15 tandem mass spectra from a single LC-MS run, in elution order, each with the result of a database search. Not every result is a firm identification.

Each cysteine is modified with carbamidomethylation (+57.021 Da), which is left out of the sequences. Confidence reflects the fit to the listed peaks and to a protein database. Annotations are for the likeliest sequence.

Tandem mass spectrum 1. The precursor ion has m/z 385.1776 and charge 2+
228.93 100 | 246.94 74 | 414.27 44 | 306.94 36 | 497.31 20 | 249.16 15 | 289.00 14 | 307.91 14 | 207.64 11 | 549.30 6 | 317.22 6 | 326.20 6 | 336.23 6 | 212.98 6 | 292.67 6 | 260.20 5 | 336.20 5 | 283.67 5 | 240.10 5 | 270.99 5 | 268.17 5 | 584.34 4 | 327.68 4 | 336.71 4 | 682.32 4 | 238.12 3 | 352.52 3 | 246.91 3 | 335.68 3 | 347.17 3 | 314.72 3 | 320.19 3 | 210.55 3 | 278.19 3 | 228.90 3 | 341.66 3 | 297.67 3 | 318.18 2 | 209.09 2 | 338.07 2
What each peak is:
260.20: y2
317.22: y3
414.27: y4
207.64: y4^2
682.32: y6
341.66: y6^2
497.31: y5-98
249.16: y5-98^2
584.34: y6-98
292.67: y6-98^2
338.07: b3-18
268.17: int. PGL
Top candidate: SST(ph)PGLK [probable, 95%]

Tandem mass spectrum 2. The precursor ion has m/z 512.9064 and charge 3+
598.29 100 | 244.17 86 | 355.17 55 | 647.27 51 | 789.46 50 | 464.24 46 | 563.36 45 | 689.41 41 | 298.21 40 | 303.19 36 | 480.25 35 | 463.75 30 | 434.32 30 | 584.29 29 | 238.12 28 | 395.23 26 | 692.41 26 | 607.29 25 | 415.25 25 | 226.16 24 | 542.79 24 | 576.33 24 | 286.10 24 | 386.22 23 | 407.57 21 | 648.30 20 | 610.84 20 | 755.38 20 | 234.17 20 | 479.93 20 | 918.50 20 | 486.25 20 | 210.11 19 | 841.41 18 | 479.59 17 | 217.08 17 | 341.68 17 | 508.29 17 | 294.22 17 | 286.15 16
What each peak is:
244.17: y2
386.22: y6^2
542.79: y9^2
286.15: b2
647.27: b10^2
226.16: y2-18
355.17: b3-98
598.29: b10-98^2
480.25: p-98^3
Top candidate: RES(ph)PSEERLEPK [probable, 90%]

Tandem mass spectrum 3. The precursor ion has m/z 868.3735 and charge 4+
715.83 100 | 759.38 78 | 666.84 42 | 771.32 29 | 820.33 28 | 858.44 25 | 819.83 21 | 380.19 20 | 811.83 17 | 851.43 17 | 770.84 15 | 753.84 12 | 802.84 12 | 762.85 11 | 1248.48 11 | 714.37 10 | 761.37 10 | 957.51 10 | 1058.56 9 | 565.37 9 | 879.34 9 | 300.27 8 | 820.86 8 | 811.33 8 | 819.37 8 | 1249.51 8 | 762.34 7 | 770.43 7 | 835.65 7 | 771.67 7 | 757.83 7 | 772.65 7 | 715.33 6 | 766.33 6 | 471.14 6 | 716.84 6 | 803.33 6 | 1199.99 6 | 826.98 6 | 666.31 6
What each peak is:
759.38: y7
380.19: y7^2
858.44: y8
957.51: y9
1058.56: y10
879.34: b8-98
1248.48: b24-18^2
Top candidate: SSSQRS(ph)PS(ph)PGPNHTSNSSNASNATVVPQNSSAR [outside chance, 10%]; alternatively S(ph)SSQRSPS(ph)PGPNHTSNSSNASNATVVPQNSSAR [outside chance, 10%]; alternatively S(ph)SSQRS(ph)PSPGPNHTSNSSNASNATVVPQNSSAR [outside chance, 5%]
These differ only in where the modification sits.

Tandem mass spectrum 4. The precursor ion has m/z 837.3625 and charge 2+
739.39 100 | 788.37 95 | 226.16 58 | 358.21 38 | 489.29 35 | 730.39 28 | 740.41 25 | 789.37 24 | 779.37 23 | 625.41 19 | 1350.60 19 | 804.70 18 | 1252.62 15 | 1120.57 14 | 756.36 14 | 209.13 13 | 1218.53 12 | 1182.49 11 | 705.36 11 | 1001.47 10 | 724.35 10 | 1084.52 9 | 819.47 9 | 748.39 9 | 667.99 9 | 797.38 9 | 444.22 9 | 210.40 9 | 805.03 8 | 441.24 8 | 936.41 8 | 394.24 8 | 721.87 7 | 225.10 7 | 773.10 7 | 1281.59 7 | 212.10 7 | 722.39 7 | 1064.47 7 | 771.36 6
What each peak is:
358.21: y3
1182.49: y10
226.16: b2
936.41: b8
1064.47: b9
441.24: y4-98
1084.52: y10-98
1350.60: y12-98
209.13: b2-17
394.24: b4-98
1218.53: b11-98
788.37: p-98^2
Top candidate: KPS(ph)VSEEVQAT(ph)PNK [probable, 90%]

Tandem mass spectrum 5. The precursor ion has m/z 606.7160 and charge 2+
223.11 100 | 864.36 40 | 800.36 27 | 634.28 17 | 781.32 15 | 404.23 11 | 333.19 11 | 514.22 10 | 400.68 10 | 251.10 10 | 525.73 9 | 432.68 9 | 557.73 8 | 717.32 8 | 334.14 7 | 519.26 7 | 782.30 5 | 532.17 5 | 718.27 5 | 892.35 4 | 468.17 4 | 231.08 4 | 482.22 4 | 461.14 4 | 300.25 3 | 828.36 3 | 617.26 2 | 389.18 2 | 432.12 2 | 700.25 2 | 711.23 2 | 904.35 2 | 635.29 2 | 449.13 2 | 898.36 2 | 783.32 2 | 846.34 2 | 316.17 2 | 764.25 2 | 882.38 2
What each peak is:
333.19: y2
404.23: y3
519.26: y4
634.28: y5
781.32: y6
251.10: b2
432.12: b3
316.17: y2-17
617.26: y5-17
717.32: y6-64
864.36: y7-98
432.68: y7-98^2
514.22: y8-98^2
334.14: b3-98
711.23: b6-98
223.11: a2
557.73: p-98^2
449.13: int. M(ox)DDA
Top candidate: SYT(ph)M(ox)DDAWK [secure, 99%]

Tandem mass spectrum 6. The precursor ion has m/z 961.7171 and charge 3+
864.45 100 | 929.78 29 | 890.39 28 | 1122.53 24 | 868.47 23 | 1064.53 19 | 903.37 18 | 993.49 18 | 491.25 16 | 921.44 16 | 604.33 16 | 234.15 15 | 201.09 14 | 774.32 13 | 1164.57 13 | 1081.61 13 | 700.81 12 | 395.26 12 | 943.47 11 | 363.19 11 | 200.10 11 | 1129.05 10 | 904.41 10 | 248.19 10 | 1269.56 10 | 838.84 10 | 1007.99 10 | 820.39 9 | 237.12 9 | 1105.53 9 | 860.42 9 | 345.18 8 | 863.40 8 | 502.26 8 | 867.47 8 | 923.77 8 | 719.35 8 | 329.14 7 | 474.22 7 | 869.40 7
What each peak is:
234.15: y2
363.19: y3
491.25: y4
604.33: y5
864.45: y7
993.49: y8
1122.53: y9
1269.56: y10
719.35: b6
820.39: b7
921.44: b8
345.18: y3-18
474.22: y4-17
237.12: y4-18^2
904.41: b8-17
1105.53: b10-98
502.26: int. PYLQ
Top candidate: LPQQDHTTTT(ph)DS(ph)EM(ox)EEPYLQESK [uncertain, 45%]; alternatively LPQQDHTTT(ph)TDS(ph)EM(ox)EEPYLQESK [uncertain, 45%]
These differ only in where the modification sits.

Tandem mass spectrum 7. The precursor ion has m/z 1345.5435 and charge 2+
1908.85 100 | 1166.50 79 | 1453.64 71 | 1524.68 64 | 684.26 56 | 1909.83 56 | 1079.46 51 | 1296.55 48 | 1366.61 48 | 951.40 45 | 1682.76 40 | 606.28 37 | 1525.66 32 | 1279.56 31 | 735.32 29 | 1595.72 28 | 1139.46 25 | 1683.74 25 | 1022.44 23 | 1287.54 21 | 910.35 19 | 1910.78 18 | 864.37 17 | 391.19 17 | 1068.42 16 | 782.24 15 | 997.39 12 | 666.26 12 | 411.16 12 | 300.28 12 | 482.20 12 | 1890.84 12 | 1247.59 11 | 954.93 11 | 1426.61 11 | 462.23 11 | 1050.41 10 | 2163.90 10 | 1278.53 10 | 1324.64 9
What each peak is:
391.19: y3
462.23: y4
606.28: y6
735.32: y7
864.37: y8
951.40: y9
1022.44: y10
1079.46: y11
1166.50: y12
1366.61: y14
1453.64: y15
1524.68: y16
1595.72: y17
1682.76: y18
1908.85: y20
954.93: y20^2
782.24: b9
1890.84: y20-18
411.16: b6-18
482.20: b7-18
684.26: b9-98
910.35: b11-98
997.39: b12-98
1068.42: b13-98
1139.46: b14-98
1426.61: b17-98
1296.55: p-98^2
Top candidate: GGAGGEAS(ph)DPESAASSLSGASEEGSASER [secure, 99%]

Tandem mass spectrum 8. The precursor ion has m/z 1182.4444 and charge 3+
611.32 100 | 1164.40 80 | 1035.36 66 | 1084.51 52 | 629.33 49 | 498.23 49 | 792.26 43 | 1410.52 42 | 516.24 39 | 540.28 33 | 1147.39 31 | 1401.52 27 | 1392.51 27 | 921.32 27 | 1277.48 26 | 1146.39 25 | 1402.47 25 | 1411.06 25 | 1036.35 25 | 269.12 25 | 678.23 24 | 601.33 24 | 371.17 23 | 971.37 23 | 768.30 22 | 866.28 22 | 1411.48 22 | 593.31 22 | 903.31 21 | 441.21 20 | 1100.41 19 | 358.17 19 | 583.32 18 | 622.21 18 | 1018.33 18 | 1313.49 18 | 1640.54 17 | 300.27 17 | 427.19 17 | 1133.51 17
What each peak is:
371.17: y3
678.23: y5
792.26: y6
921.32: y7
1035.36: y8
1164.40: y9
1277.48: y10
1392.51: y11
358.17: b5
516.24: b7
629.33: b8
903.31: y7-18
1018.33: y8-17
1100.41: y9-64
1146.39: y9-18
1147.39: y9-17
269.12: b4-18
441.21: b6-18
498.23: b7-18
611.32: b8-18
601.33: a8
622.21: int. PLES(ph)D
Top candidate: GASAATGIPLES(ph)DEDSNDNDNDIENENCM(ox)HTN [uncertain, 50%]; alternatively GASAATGIPLESDEDS(ph)NDNDNDIENENCM(ox)HTN [uncertain, 40%]
These differ only in where the modification sits.

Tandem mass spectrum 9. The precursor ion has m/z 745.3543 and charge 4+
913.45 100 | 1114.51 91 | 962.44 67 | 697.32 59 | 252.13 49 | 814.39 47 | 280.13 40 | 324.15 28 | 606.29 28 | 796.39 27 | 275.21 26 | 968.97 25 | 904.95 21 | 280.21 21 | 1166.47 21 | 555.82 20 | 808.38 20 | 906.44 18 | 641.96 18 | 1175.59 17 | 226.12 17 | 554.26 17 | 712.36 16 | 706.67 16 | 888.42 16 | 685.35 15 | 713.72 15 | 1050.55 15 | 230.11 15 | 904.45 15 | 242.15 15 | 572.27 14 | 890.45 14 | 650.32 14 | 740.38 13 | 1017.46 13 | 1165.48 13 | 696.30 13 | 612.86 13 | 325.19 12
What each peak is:
275.21: y2
890.45: y7
1175.59: y10
962.44: y16^2
641.96: y16^3
230.11: b2
572.27: b6
685.35: b7
814.39: b8
808.38: y14-98^2
913.45: y16-98^2
1017.46: y17-18^2
554.26: b6-18
796.39: b8-18
325.19: int. PLN
Top candidate: TQDGVALEIQPLNS(ph)QEGIDNEEKDKK [probable, 90%]

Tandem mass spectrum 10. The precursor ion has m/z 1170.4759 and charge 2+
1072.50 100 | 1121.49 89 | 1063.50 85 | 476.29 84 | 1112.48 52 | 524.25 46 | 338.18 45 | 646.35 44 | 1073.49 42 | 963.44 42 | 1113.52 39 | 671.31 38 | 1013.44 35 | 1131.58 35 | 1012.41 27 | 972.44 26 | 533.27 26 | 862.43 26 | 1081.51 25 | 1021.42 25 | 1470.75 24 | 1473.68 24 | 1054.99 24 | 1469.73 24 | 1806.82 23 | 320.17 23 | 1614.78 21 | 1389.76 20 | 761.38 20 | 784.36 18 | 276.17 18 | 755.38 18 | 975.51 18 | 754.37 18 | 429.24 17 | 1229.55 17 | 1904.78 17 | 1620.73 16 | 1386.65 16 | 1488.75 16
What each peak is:
276.17: y2
533.27: y4
646.35: y5
761.38: y6
862.43: y7
975.51: y8
1229.55: y10
338.18: b3
524.25: b5
671.31: b6
1131.58: y10-98
1904.78: y17-98
1021.42: y18-98^2
320.17: b3-18
1013.44: b10-98
1121.49: p-98^2
Top candidate: SLHGEFS(ph)ASDSS(ph)LTDIQETR [outside chance, 30%]; alternatively SLHGEFSAS(ph)DSS(ph)LTDIQETR [outside chance, 30%]; alternatively SLHGEFS(ph)ASDS(ph)SLTDIQETR [outside chance, 25%]; alternatively SLHGEFSAS(ph)DS(ph)SLTDIQETR [outside chance, 10%]
These differ only in where the modification sits.

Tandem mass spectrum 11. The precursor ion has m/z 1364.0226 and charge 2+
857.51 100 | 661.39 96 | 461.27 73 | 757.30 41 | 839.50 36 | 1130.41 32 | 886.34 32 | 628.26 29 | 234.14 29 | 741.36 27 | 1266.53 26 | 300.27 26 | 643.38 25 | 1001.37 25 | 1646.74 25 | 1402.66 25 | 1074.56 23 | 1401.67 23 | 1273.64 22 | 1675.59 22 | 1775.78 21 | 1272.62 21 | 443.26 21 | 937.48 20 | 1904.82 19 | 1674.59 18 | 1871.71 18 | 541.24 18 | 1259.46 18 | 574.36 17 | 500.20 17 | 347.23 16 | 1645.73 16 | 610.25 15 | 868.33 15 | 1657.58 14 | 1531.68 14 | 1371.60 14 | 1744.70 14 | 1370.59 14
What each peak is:
234.14: y2
347.23: y3
461.27: y4
574.36: y5
661.39: y6
857.51: y8
1074.56: y10
443.26: y4-18
643.38: y6-18
839.50: y8-18
1272.62: y12-98
1401.67: y13-98
500.20: b5-98
628.26: b6-98
757.30: b7-98
886.34: b8-98
1001.37: b9-98
1130.41: b10-98
1259.46: b11-98
1402.66: y13-98 13C
Top candidate: S(ph)DISDQEEDEES(ph)EGCPVSINLSK [uncertain, 50%]; alternatively SDIS(ph)DQEEDEES(ph)EGCPVSINLSK [uncertain, 45%]
These differ only in where the modification sits.

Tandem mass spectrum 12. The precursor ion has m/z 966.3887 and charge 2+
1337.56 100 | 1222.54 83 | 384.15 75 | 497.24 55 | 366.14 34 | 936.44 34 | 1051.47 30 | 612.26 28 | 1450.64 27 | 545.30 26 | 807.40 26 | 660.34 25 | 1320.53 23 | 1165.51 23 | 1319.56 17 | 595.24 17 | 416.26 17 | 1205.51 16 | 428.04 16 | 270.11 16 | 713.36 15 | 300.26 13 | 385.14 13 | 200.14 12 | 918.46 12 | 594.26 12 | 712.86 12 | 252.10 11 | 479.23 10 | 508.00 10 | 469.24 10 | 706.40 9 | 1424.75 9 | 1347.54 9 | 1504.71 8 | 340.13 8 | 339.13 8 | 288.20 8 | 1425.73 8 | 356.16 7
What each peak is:
288.20: y2
416.26: y3
545.30: y4
660.34: y5
807.40: y6
936.44: y7
1051.47: y8
1165.51: y9
1222.54: y10
1337.56: y11
1450.64: y12
1205.51: y10-17
1319.56: y11-18
1320.53: y11-17
270.11: b3-98
384.15: b4-98
497.24: b5-98
612.26: b6-98
Top candidate: (ac)-SGT(ph)NLDGNDEFDEQLR [uncertain, 55%]; alternatively (ac)-S(ph)GTNLDGNDEFDEQLR [uncertain, 40%]
These differ only in where the modification sits.

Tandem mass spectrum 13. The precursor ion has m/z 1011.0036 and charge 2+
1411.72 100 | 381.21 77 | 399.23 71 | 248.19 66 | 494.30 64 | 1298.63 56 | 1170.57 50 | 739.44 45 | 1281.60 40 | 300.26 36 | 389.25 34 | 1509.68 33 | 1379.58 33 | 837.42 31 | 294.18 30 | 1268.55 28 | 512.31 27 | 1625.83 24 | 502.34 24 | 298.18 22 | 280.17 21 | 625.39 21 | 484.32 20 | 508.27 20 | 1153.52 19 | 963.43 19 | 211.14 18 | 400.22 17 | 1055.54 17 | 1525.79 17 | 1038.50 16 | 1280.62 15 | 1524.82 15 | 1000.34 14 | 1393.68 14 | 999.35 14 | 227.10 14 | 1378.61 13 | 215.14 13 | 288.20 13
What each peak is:
288.20: y2
389.25: y3
502.34: y4
837.42: y7
1038.50: y9
1153.52: y10
1268.55: y11
1509.68: y13
298.18: b3
399.23: b4
512.31: b5
625.39: b6
484.32: y4-18
739.44: y7-98
1055.54: y10-98
1170.57: y11-98
1298.63: y12-98
1378.61: y12-18
1379.58: y12-17
1411.72: y13-98
1524.82: y14-98
1625.83: y15-98
280.17: b3-18
381.21: b4-18
494.30: b5-18
211.14: int. PL
215.14: int. LT
Top candidate: SPLTILQDDNSPGT(ph)LTLR [probable, 95%]

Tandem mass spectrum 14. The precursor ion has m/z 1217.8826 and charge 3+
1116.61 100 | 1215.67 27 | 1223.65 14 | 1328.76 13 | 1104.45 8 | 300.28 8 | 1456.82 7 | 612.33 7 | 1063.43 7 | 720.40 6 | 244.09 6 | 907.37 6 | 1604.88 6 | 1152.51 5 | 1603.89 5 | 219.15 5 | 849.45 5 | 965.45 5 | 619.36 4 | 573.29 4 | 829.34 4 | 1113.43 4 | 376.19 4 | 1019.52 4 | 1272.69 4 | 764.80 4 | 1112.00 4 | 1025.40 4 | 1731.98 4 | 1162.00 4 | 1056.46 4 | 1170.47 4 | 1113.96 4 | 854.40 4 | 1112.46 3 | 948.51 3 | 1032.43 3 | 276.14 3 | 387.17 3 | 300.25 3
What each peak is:
619.36: y5
720.40: y6
849.45: y7
948.51: y8
1116.61: y10
1215.67: y11
1328.76: y12
1456.82: y13
1603.89: y14
907.37: b8
1063.43: b10-98
276.14: int. QF
Top candidate: T(ph)PEANSRASS(ph)PCPEFEQFQIVPAVETPYLAR [uncertain, 45%]; alternatively TPEANS(ph)RASS(ph)PCPEFEQFQIVPAVETPYLAR [outside chance, 20%]; alternatively T(ph)PEANSRAS(ph)SPCPEFEQFQIVPAVETPYLAR [outside chance, 10%]; alternatively TPEANSRAS(ph)S(ph)PCPEFEQFQIVPAVETPYLAR [outside chance, 5%]
These differ only in where the modification sits.

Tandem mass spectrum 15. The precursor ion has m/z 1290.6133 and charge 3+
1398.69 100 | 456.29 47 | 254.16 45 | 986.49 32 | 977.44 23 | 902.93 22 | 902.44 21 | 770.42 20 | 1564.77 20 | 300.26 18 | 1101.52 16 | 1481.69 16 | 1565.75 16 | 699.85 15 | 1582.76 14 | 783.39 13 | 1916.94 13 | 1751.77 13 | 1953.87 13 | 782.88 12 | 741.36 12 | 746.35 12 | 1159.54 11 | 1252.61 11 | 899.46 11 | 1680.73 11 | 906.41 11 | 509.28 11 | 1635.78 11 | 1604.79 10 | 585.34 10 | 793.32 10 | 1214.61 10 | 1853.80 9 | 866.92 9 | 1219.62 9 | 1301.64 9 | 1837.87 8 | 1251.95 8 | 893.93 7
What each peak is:
456.29: y4
585.34: y5
770.42: y7
899.46: y8
986.49: y9
1101.52: y10
1214.61: y11
1301.64: y12
1398.69: y13
699.85: y13^2
1680.73: y15
1751.77: y16
1953.87: y18
254.16: b2
793.32: b7
906.41: b8
977.44: b9
746.35: b14^2
1604.79: b15
866.92: b16^2
902.44: b17^2
1916.94: b18
741.36: y14-98^2
1582.76: y15-98
509.28: b5-98
1159.54: b11-18
893.93: b17-17^2
Top candidate: RPS(ph)SVGELASLGQELQAITTATT(ph)PSLDSEGQEPALR [uncertain, 45%]; alternatively RPSS(ph)VGELASLGQELQAITTATT(ph)PSLDSEGQEPALR [uncertain, 45%]
These differ only in where the modification sits.

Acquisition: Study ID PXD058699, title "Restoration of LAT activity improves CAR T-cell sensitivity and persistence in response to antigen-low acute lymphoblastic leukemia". Sample from Homo sapiens. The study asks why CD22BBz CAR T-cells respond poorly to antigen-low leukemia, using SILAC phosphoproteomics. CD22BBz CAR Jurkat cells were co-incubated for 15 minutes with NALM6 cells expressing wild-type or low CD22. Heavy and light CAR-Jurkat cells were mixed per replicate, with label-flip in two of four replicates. The sample: strain: Jurkat (CD22BBz CAR clone) co-incubated with NALM6; material: cells; time: 15 min co-incubation; extract: phosphopeptides (TiO2 and Fe-NTA enrichment); fraction: high pH fraction 5. Digestion: trypsin. Instrument and fragmentation method: Q Exactive HF-X, HCD.